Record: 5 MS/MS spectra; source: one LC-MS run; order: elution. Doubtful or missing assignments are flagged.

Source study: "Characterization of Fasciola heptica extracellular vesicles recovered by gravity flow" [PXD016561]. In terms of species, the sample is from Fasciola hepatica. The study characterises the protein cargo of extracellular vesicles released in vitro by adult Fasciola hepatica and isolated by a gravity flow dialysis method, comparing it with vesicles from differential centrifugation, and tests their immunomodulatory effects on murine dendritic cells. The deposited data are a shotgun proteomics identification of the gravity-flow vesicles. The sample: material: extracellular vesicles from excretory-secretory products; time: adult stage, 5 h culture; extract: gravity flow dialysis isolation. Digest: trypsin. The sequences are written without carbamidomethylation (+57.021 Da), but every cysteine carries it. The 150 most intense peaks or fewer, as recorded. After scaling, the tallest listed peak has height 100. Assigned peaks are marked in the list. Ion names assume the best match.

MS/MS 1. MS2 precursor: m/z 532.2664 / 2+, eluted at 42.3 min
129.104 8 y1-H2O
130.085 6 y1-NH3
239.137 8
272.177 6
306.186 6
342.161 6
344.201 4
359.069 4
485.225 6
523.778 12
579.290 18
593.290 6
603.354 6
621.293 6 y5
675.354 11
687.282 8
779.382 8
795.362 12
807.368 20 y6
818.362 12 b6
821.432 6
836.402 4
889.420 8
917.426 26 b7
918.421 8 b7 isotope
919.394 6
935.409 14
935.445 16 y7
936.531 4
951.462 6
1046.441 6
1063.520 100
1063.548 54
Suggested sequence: KQWDEMVK (0.90)

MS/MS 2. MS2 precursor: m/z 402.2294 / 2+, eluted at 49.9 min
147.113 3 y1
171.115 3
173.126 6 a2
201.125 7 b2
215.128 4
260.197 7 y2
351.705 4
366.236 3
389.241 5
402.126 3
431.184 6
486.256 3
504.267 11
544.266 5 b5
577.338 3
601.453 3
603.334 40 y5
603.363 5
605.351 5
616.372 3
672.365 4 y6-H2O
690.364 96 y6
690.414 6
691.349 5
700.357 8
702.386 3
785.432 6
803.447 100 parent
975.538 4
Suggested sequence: LSDLDIK (0.50)

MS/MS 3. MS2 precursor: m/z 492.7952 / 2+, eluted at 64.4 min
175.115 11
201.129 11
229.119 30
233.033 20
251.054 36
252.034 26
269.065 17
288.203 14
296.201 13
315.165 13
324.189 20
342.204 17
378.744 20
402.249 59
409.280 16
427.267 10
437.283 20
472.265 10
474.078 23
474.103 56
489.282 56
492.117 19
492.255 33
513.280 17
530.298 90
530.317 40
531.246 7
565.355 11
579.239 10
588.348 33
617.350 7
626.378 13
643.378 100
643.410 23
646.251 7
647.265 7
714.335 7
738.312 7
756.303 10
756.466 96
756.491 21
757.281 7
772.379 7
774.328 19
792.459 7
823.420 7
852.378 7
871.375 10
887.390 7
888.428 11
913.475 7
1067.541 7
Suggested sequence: not identified

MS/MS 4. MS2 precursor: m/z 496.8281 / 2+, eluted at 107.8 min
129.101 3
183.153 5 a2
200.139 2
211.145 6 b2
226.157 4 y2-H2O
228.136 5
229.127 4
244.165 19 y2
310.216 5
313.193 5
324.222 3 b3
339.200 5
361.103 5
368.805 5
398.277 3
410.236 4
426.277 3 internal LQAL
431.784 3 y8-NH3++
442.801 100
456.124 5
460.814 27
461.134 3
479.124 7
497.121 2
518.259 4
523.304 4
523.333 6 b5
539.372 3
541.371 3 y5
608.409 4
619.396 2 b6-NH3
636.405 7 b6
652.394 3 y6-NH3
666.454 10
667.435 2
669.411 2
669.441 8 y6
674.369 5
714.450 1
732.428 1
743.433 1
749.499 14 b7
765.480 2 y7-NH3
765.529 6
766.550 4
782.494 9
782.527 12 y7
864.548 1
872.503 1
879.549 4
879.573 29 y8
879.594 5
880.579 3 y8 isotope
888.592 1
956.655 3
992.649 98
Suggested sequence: LPLQALIPK (0.90)

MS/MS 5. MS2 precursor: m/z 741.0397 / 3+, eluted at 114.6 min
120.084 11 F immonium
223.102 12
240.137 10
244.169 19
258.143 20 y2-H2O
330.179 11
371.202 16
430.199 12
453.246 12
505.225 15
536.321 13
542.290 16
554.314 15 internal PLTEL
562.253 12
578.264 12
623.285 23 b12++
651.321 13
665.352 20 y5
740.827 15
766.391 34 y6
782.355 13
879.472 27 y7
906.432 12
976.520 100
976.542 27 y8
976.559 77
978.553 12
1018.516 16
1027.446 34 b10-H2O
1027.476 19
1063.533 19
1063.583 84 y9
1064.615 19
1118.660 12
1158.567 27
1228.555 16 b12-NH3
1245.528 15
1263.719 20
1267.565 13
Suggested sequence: NKYYGGSSTSLSPLTELFEK (0.90)